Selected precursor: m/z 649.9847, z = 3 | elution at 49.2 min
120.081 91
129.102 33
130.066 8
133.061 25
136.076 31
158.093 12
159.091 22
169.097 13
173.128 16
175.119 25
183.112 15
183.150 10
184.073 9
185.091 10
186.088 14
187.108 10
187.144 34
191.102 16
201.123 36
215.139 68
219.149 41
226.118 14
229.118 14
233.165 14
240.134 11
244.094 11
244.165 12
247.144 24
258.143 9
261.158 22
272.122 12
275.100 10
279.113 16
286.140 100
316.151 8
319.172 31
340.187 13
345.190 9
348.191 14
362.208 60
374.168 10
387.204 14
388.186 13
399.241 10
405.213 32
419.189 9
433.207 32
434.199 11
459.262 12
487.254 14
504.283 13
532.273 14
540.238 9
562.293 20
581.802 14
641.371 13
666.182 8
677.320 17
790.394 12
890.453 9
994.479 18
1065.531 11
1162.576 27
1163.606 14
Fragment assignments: 120.081 imm. F; 158.093 y1-NH3; 175.119 y1; 201.123 a2; 226.118 internal PAG; 229.118 b2; 240.134 internal GSI-H2O; 258.143 internal GSI; 316.151 internal SID; 319.172 y3; 433.207 internal GFLD; 434.199 y4; 504.283 internal FLDK; 540.238 b6-H2O; 562.293 y5; 581.802 y11(2+); 677.320 y6; 1065.531 y10; 1162.576 y11
Proposed peptide: LDQGGSIDPAGFLDKDGSR
Posterior probability: 0.75
Alternative assignments: LDQGGSIDPAGFIDKDGSR - 0.25
The I/L forms fit the peaks equally well.
Neutral mass: 1946.932 Da

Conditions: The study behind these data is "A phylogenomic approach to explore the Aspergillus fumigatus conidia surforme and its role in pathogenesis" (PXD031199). Cleaved with trypsin. Recorded on Q Exactive HF.